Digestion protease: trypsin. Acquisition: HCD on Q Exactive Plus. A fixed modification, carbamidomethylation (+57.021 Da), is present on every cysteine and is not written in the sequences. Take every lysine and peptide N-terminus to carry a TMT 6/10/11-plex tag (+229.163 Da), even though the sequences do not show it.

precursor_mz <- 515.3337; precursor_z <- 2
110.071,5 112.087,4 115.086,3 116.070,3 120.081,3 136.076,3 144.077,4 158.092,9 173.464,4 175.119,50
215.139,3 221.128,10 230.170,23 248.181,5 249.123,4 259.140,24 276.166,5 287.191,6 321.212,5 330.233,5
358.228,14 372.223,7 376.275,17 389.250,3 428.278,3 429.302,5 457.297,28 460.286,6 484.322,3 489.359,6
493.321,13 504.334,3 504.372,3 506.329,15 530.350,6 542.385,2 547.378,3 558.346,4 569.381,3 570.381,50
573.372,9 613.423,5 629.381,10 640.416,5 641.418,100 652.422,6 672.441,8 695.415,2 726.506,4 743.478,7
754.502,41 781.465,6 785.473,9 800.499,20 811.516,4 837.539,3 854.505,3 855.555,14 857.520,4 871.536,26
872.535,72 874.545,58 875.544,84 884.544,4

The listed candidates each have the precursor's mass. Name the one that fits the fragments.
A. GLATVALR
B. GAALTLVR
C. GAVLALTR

Choice C, GAVLALTR.

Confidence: 0.99
Assignments:
mz,ion
112.087,imm(R-NH3)
158.092,y1-NH3
175.119,y1
215.139,int(LT)
230.170,tag ion
259.140,y2-NH3
276.166,y2
287.191,b1
330.233,a2
358.228,b2
372.223,y3-NH3
389.250,y3
429.302,a3
457.297,b3
460.286,y4
506.329,parent-H2O^2
542.385,a4
570.381,b4
573.372,y5
613.423,a5
641.418,b5
672.441,y6
726.506,a6
743.478,y7
754.502,b6
837.539,b7-H2O
855.555,b7